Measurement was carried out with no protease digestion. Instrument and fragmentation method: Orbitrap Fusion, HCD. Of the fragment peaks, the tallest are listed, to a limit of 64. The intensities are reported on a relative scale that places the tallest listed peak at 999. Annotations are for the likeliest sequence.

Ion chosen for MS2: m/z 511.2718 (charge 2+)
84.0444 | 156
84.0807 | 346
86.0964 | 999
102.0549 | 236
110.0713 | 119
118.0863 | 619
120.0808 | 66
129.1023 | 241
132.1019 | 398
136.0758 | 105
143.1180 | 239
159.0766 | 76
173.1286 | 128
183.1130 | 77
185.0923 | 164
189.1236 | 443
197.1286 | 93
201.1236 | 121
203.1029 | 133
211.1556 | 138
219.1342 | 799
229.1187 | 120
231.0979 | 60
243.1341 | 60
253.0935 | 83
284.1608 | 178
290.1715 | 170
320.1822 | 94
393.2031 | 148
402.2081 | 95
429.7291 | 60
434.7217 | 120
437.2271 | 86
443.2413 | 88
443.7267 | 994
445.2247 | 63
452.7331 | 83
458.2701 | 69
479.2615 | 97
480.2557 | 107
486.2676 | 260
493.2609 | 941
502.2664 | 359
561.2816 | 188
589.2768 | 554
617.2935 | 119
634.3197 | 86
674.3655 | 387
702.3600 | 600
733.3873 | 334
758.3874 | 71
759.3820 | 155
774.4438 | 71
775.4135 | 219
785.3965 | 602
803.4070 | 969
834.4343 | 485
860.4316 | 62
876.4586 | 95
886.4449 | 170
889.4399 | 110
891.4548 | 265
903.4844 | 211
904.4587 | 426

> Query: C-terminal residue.
Valine, V.

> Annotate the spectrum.
- 118.0863: y1 +V
- 219.1342: y2 +T
- 320.1822: y3 +T
- 486.2676: b4
- 589.2768: b5 +C
- 702.3600: b6 +L
- 803.4070: b7 +T
- 402.2081: b7++
- 904.4587: b8 +T
- 452.7331: b8++
- 201.1236: y2-H2O
- 785.3965: b7-H2O
- 393.2031: b7-H2O++
- 886.4449: b8-H2O
- 443.7267: b8-H2O++
- 458.2701: a4
- 561.2816: a5
- 674.3655: a6
- 775.4135: a7
- 876.4586: a8
- 502.2664: parent-H2O++
- 185.0923: TT-H2O internal
- 203.1029: TT internal
- 231.0979: TE internal
- 84.0444: immonium E-H2O
- 86.0964: immonium L/I
- 102.0549: immonium E

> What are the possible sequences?
RVTECLTTV - firm
Likely also present: KVYENVTGL [z=2] - y1 132.1019, y2 189.1236, y3 290.1715, b5 634.3197, b6 733.3873, b7 834.4343, b8 891.4548